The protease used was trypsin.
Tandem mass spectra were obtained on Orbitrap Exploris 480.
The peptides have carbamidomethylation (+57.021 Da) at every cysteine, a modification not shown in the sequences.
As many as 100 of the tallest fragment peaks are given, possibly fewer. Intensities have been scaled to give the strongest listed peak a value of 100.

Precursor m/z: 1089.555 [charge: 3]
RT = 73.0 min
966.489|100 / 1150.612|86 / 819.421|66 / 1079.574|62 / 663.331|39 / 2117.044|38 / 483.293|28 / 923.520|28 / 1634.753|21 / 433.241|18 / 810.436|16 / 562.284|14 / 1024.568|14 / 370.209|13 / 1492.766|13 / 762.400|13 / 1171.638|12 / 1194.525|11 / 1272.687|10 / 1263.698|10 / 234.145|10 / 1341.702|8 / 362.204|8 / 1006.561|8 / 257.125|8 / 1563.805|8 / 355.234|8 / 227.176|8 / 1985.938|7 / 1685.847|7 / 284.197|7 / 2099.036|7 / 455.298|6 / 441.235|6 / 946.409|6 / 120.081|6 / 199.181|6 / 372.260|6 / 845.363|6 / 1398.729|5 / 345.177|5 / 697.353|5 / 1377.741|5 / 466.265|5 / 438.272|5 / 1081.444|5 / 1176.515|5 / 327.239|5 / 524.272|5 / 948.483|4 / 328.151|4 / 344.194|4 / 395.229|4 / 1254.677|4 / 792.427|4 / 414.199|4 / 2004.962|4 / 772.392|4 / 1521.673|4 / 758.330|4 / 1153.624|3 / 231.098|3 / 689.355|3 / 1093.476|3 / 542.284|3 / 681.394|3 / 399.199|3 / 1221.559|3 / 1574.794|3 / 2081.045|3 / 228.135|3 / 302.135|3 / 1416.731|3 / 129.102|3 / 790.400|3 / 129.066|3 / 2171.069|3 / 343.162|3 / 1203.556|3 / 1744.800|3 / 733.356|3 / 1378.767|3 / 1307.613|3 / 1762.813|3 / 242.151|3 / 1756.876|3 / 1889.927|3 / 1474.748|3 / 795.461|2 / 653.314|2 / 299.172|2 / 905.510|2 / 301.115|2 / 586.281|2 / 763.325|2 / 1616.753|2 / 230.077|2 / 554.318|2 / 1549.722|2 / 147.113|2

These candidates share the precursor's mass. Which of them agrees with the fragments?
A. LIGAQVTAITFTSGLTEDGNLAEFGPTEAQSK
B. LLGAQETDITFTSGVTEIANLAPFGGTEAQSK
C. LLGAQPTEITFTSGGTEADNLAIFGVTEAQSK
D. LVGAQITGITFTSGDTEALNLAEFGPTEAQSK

LLGAQPTEITFTSGGTEADNLAIFGVTEAQSK, labeled C. b and y ion matches: 10 for A, 11 for B, 28 for C and 6 for D.

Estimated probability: 99%
Assignments: 120.08 [F immonium]; 129.07 [internal-GA]; 129.10 [y1-H2O]; 147.11 [y1]; 199.18 [a2]; 227.18 [b2]; 228.14 [internal-NL]; 230.08 [internal-DN]; 231.10 [internal-TE]; 234.15 [y2]; 242.15 [internal-LGA]; 257.13 [internal-GAQ]; 284.20 [b3]; 299.17 [internal-NLA]; 301.12 [internal-ADN]; 302.14 [internal-TEA]; 327.24 [a4]; 328.15 [internal-PTE]; 343.16 [internal-DNL]; 344.19 [y3-H2O]; 345.18 [y3-NH3]; 355.23 [b4]; 362.20 [y3]; 370.21 [internal-LGAQ]; 414.20 [internal-ADNL]; 433.24 [y4]; 441.24 [internal-PTEI]; 455.30 [a5]; 466.27 [b5-NH3]; 483.29 [b5]; 542.28 [internal-PTEIT]; 562.28 [y5]; 663.33 [y6]; 681.39 [b7]; 689.36 [internal-PTEITF]; 762.40 [y7]; 792.43 [b8-H2O]; 810.44 [b8]; 819.42 [y8]; 905.51 [b9-H2O]; 923.52 [b9]; 948.48 [y9-H2O]; 966.49 [y9]; 1006.56 [b10-H2O]; 1024.57 [b10]; 1079.57 [y10]; 1150.61 [y11]; 1153.62 [b11-H2O]; 1171.64 [b11]; 1254.68 [b12-H2O]; 1263.70 [y12]; 1272.69 [b12]; 1341.70 [b13-H2O]; 1377.74 [y13]; 1398.73 [b14-H2O]; 1416.73 [b14]; 1474.75 [y14-H2O]; 1492.77 [y14]; 1563.81 [y15]; 1685.85 [b17-H2O]; 1756.88 [b18-H2O]; 1889.93 [b19]; 1985.94 [b20-H2O]; 2099.04 [b21-H2O]; 2117.04 [b21]; 2171.07 [b22-NH3]